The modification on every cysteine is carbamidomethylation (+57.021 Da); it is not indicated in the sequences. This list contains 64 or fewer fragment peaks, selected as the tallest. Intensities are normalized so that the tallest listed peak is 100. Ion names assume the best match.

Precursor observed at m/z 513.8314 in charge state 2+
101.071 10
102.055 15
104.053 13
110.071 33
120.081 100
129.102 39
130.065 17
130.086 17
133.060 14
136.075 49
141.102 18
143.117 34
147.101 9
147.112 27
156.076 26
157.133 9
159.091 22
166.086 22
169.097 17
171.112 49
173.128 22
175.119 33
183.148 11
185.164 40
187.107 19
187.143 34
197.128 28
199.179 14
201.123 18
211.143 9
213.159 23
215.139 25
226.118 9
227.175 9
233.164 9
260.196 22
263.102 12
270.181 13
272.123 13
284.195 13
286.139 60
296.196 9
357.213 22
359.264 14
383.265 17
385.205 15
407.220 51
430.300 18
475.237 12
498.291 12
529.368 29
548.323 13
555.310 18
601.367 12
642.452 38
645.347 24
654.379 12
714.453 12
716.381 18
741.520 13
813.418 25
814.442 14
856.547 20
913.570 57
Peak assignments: 147.11 -> y1, 260.20 -> y2, 359.26 -> y3, 430.30 -> y4, 529.37 -> y5, 642.45 -> y6, 741.52 -> y7, 856.55 -> y8, 913.57 -> y9, 171.11 -> b2, 286.14 -> b3, 385.21 -> b4, 498.29 -> b5, 129.10 -> y1-H2O, 130.09 -> y1-NH3, 143.12 -> a2, 357.21 -> a4, 270.18 -> int. VAV, 272.12 -> int. GDV, 284.20 -> int. IVA, 383.27 -> int. VIVA
Hits:
  IGDVIVAVIK | 99%
Modified residues: none
Calculated monoisotopic mass: 1025.6485 Da
Precursor error: -0.2 ppm
Explained intensity: 37%
Backbone bonds with an ion: 9 of 9
Protein match: Large ribosomal subunit protein uL14c (rpl14, P56792)
Residues: 35-44
Taxon: Arabidopsis thaliana
Precursor neutral mass: 1025.648 Da
Order not fixed by the main ion series: none

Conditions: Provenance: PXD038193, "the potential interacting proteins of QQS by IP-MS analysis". Sample: Arabidopsis thaliana. Digestion enzyme: trypsin. How were the spectra acquired? On LTQ, using HCD.